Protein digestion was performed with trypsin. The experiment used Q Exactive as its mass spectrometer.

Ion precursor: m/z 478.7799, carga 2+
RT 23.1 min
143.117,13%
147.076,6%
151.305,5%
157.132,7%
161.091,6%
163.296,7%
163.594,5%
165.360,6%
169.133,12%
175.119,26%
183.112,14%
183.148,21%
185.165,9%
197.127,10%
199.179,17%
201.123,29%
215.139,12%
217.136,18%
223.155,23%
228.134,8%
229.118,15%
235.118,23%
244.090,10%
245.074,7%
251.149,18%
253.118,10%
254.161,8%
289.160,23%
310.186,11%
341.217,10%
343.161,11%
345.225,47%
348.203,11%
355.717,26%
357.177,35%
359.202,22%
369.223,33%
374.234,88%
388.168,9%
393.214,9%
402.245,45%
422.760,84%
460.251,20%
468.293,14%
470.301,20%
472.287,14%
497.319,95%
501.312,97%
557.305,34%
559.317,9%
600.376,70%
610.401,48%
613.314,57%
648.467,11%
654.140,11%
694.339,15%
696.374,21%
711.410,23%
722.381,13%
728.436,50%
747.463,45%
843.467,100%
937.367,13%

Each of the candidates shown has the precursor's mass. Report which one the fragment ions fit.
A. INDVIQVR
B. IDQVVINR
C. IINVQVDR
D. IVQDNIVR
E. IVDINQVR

IDQVVINR, choice B. Count of matched b and y ions: 5 for A, 9 for B, 3 for C, 4 for D and 3 for E.

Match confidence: high
Ion assignments:
| m/z | ion |
|---|---|
| 175.119 | y(1) |
| 201.123 | a(2) |
| 229.118 | b(2) |
| 289.160 | y(2) |
| 343.161 | DQV internal |
| 357.177 | b(3) |
| 402.245 | y(3) |
| 501.312 | y(4) |
| 600.376 | y(5) |
| 711.410 | y(6)-17 |
| 728.436 | y(6) |
| 843.467 | y(7) |